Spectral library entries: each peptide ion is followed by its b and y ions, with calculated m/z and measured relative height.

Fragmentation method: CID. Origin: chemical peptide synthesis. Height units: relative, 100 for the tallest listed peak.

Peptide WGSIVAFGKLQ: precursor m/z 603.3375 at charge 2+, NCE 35
1059.599 (Intensität 33) b10
1019.588 (Intensität 4) y10
962.567 (Intensität 13) y9
946.515 (Intensität 14) b9
875.535 (Intensität 13) y8
818.420 (Intensität 5) b8
762.451 (Intensität 73) y7
761.398 (Intensität 16) b7
663.382 (Intensität 100) y6
614.330 (Intensität 8) b6
592.345 (Intensität 40) y5
543.293 (Intensität 32) b5
530.303 (Intensität 11) b10^2+
510.298 (Intensität 2) y10^2+
481.787 (Intensität 4) y9^2+
473.761 (Intensität 4) b9^2+
445.277 (Intensität 64) y4
444.224 (Intensität 11) b4
438.271 (Intensität 3) y8^2+
388.255 (Intensität 7) y3
381.729 (Intensität 1) y7^2+
332.195 (Intensität 3) y6^2+
331.140 (Intensität 13) b3
296.676 (Intensität 1) y5^2+
260.160 (Intensität 6) y2
244.108 (Intensität 6) b2

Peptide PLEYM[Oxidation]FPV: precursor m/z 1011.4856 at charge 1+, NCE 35
894.407 (Intensität 7) b7
797.354 (Intensität 100) b6
672.306 (Intensität 3) y5
650.285 (Intensität 18) b5
509.243 (Intensität 2) y4
503.250 (Intensität 9) b4
362.207 (Intensität 2) y3
340.187 (Intensität 5) b3

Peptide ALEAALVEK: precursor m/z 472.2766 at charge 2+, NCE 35
797.440 (Intensität 4) b8
759.425 (Intensität 100) y7
668.398 (Intensität 5) b7
630.382 (Intensität 36) y6
569.329 (Intensität 6) b6
559.345 (Intensität 16) y5
488.308 (Intensität 9) y4
456.245 (Intensität 7) b5
436.758 (Intensität 5) y8^2+
385.208 (Intensität 8) b4
380.216 (Intensität 7) y7^2+
375.224 (Intensität 10) y3
314.171 (Intensität 11) b3
276.155 (Intensität 6) y2
185.128 (Intensität 31) b2

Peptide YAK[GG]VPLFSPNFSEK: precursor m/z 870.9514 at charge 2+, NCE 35
1264.657 (Intensität 14) y11
1165.589 (Intensität 100) y10
1068.536 (Intensität 1) y9
1020.551 (Intensität 4) b8
955.452 (Intensität 5) y8
933.519 (Intensität 8) b7
808.384 (Intensität 12) y7
789.420 (Intensität 1) y13^2+
786.451 (Intensität 4) b6
753.901 (Intensität 4) y12^2+
721.352 (Intensität 6) y6
576.314 (Intensität 54) b4
559.306 (Intensität 1) b9^2+
478.230 (Intensität 3) y8^2+
477.246 (Intensität 13) b3
363.187 (Intensität 1) y3

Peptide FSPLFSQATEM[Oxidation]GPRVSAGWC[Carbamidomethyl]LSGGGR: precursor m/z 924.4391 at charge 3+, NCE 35
1270.589 (Intensität 35) b24^2+
1269.105 (Intensität 35) y24^2+
1220.578 (Intensität 12) y23^2+
1213.567 (Intensität 12) b22^2+
1164.036 (Intensität 65) y22^2+
1108.531 (Intensität 12) b10
1107.500 (Intensität 12) y11
1090.502 (Intensität 100) y21^2+
1046.986 (Intensität 29) y20^2+
1033.494 (Intensität 6) b19^2+
1020.468 (Intensität 12) y10
982.957 (Intensität 47) y19^2+
949.431 (Intensität 18) y9
947.438 (Intensität 35) y18^2+
911.943 (Intensität 29) b17^2+
896.914 (Intensität 59) y17^2+
892.409 (Intensität 24) y8
878.441 (Intensität 12) b8
876.425 (Intensität 24) b16^2+
832.909 (Intensität 35) b15^2+
807.404 (Intensität 6) b7
783.375 (Intensität 6) b14^2+
758.875 (Intensität 18) y15^2+
730.365 (Intensität 12) y14^2+
706.330 (Intensität 6) y7
592.313 (Intensität 12) b5
445.245 (Intensität 6) b4

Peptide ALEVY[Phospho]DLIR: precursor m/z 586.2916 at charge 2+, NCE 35
997.464 (Intensität 32) b8
987.455 (Intensität 41) y7
884.380 (Intensität 32) b7
858.412 (Intensität 92) y6
771.296 (Intensität 10) b6
759.344 (Intensität 88) y5
656.269 (Intensität 11) b5
550.773 (Intensität 21) y8^2+
516.314 (Intensität 22) y4
494.231 (Intensität 100) y7^2+
429.710 (Intensität 13) y6^2+
413.239 (Intensität 20) b4
401.287 (Intensität 13) y3
380.175 (Intensität 1) y5^2+
314.171 (Intensität 29) b3
288.203 (Intensität 45) y2
258.661 (Intensität 2) y4^2+
185.128 (Intensität 20) b2
175.119 (Intensität 20) y1